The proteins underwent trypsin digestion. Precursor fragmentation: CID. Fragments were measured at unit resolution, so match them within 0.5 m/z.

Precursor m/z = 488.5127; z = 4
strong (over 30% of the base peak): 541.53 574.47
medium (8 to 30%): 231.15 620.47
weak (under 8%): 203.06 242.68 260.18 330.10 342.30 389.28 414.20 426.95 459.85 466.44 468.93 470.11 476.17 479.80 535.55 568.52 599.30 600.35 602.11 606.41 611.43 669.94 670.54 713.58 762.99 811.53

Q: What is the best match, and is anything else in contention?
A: TEVPVSVYHNLIDTVHK
P(correct): 0.99

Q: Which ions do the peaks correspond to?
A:
ion	m/z
y5	599.30
y12^2	713.58
y12^3	476.17
y14^3	541.53
y15^3	574.47
b2	231.15
b3	330.10
a2	203.06
y10^2 or b11^2	620.47
y5 13C	600.35